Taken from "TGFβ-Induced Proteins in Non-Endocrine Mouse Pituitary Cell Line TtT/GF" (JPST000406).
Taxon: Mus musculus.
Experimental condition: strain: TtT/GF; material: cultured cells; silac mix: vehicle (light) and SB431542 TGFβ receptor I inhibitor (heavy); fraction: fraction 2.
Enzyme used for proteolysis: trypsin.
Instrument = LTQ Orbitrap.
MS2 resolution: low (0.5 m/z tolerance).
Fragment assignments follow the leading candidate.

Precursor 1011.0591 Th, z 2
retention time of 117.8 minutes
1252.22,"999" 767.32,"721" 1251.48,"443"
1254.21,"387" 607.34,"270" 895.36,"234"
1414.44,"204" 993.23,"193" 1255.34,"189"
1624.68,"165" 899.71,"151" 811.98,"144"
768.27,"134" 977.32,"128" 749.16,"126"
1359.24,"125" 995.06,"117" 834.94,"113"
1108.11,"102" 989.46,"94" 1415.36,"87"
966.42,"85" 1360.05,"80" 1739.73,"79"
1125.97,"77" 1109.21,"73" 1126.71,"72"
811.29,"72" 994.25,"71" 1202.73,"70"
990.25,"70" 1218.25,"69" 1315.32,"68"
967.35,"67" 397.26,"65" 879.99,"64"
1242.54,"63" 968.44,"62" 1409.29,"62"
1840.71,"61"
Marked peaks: 397.26 (y3), 607.34 (y5), 749.16 (y6-H2O), 767.32 (y6), 768.27 (y6 13C), 895.36 (y7), 1126.71 (b11), 1414.44 (b13), 1415.36 (b13 13C), 1624.68 (b15), 1739.73 (b16), 1840.71 (b17)
Likeliest peptide: SVATLILDSLLQC(cam)PIDTR(+6)
Confidence: 45%
Could also be: none of these (confidence 55%)
Observed mass: 2020.104 Da